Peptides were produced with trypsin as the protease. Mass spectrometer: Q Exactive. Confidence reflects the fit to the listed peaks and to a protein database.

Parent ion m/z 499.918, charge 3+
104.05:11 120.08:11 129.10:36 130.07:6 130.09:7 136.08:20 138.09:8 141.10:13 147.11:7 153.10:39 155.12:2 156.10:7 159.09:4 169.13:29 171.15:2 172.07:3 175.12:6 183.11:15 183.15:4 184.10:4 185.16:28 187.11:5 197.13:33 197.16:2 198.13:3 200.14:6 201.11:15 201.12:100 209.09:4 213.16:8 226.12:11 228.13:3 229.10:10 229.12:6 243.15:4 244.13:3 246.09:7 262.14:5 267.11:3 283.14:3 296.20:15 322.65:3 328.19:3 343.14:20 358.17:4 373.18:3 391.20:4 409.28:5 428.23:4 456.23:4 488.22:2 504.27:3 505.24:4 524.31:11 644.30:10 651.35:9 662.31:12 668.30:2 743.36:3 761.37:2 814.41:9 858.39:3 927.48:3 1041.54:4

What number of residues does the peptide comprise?
Peptide length = 12 residues.

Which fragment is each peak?
mz,ion
147.11,y1 +K
262.14,y2 +D
504.27,y4 +NK
651.35,y5 +F
814.41,y6 +Y
927.48,y7 +L
1041.54,y8 +N
229.12,b2 +DL
129.10,y1-18
130.09,y1-17
244.13,y2-18
187.11,y3-17^2+
201.12,a2
343.14,int(PMN)
358.17,int(NKD)
391.20,int(NLY)
456.23,int(LPMN)
505.24,int(FNKD)
104.05,immonium M
120.08,immonium F
136.08,immonium Y

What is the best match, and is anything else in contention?
DLPMNLYFNKDK
ID confidence: 99%

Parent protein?
Glucose-6-phosphate 1-dehydrogenase (zwf_4, A0AAX6BSC0), residues 357 to 368; the same sequence is also encoded elsewhere (other genes: 1).

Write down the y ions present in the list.
y1, y2, y4, y5, y6, y7 and y8.

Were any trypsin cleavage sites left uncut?
The enzyme failed to cut after K10, giving a count of 1.

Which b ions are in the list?
b2.